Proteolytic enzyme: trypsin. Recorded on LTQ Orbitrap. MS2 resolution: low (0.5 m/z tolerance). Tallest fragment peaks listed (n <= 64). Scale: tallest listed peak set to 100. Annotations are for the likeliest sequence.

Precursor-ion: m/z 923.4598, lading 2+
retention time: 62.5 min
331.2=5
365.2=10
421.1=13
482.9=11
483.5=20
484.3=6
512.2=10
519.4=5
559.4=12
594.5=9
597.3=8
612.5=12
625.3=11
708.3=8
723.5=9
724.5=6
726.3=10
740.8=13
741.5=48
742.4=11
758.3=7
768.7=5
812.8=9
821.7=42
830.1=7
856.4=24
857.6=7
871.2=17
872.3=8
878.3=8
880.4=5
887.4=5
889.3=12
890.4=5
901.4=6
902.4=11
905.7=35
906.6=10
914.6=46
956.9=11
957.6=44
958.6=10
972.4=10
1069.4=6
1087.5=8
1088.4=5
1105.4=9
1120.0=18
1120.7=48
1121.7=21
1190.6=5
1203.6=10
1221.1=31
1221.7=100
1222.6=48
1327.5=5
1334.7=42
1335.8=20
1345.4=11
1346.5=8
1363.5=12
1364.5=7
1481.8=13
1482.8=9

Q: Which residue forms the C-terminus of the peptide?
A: Lysine, i.e. K.

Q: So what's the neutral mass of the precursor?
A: 1844.905 Da, obtained as 2 × (m/z − 1.00728).

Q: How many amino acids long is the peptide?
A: Peptide length = 15 residues.

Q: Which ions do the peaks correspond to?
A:
1221.7 → y10
1120.7 → y9
1222.6 → y10 13C
741.5 → y6
914.6 → parent-18^2
957.6 → y8
1334.7 → y11
821.7 → y13^2
856.4 → y7
1121.7 → y9 13C
483.5 → y4
1335.8 → y11 13C
1481.8 → y12
1363.5 → b11
612.5 → y5
889.3 → b7
625.3 → b5
742.4 → y6 13C
1345.4 → b11-18
972.4 → b8-18
1203.6 → y10-18
512.2 → b4
958.6 → y8 13C
726.3 → b6
365.2 → b3
723.5 → y6-18
1105.4 → b9
594.5 → y5-18
1482.8 → y12 13C
597.3 → a5
1346.5 → b11-18 13C
708.3 → b6-18
1087.5 → b9-18
1364.5 → b11 13C
857.6 → y7 13C
890.4 → b7 13C
1088.4 → b9-18 13C

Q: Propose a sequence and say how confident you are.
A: GFC[+57.0215]FITYTDEEPVK[+6.0201]K[+6.0201]
Chance of being right: 99%

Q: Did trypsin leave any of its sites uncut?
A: None present.

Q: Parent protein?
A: Heterogeneous nuclear ribonucleoprotein D-like (Hnrnpdl, Q9Z130), residues 156 to 170.

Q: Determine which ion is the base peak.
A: The m/z 1221.7 peak is y10, meaning the last 10 residues (TYTDEEPVKK), charge 1+.